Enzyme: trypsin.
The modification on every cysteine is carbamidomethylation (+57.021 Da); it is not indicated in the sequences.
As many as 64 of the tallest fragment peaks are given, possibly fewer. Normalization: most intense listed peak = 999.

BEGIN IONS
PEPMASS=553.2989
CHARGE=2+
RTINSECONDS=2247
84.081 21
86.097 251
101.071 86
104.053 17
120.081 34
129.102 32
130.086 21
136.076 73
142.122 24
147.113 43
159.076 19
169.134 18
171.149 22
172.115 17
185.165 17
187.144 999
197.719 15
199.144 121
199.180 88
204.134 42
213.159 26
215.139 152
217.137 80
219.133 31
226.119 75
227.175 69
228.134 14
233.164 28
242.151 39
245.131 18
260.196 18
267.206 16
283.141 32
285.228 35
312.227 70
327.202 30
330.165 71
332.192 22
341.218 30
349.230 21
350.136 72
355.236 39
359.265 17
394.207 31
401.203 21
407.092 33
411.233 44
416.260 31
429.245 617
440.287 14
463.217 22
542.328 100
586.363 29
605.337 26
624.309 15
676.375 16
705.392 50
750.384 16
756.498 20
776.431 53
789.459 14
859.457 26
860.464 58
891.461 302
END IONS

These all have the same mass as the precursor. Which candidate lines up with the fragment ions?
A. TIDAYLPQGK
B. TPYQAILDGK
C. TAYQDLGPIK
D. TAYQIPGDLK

Final answer: A, TIDAYLPQGK. Matches (b and y ions) = 11 for A, 2 for B, 2 for C and 2 for D.

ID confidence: 99%
Matched peaks: 84.081 [imm(K-17)] | 86.097 [imm(L/I)] | 101.071 [imm(Q)] | 129.102 [y1-18] | 130.086 [y1-17] | 136.076 [imm(Y)] | 147.113 [y1] | 187.144 [a2] | 204.134 [y2] | 215.139 [b2] | 226.119 [internal-PQ] | 283.141 [internal-PQG] | 330.165 [b3] | 332.192 [y3] | 350.136 [internal-DAY] | 401.203 [b4] | 411.233 [y4-18] | 429.245 [y4] | 463.217 [internal-IDAY] | 542.328 [y5] | 705.392 [y6] | 776.431 [y7] | 891.461 [y8]